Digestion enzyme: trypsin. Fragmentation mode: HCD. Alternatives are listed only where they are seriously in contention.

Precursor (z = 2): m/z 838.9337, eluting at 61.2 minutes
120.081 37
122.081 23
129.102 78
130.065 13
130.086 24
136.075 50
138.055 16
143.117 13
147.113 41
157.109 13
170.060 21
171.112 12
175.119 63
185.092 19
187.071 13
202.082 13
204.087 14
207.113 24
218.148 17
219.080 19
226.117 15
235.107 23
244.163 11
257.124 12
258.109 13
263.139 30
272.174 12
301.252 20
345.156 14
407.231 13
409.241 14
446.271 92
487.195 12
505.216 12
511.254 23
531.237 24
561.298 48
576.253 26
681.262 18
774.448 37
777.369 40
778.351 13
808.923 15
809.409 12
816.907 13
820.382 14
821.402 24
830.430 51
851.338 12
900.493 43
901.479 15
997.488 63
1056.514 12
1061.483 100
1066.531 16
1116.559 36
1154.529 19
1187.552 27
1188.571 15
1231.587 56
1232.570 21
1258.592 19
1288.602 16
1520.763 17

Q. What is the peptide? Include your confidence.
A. RGPLVVYDTDN(+0.98)GITR
Confidence: 0.99
Other possibilities: none in contention

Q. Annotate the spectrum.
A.
y1 175.119
y4 446.271
y5 561.298
y7 777.369
y10 1154.529
y14 1520.763
b8 900.493
b10 1116.559
b11 1231.587
b12 1288.602
y1-H2O 157.109
precursor-NH3++ 830.430
imm Y 136.075

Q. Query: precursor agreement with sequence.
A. -0.1 ppm, based on a calculated m/z of 838.9338.

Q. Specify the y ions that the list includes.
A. y1, y4, y5, y7, y10 and y14.

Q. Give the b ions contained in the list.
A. b8, b10, b11 and b12.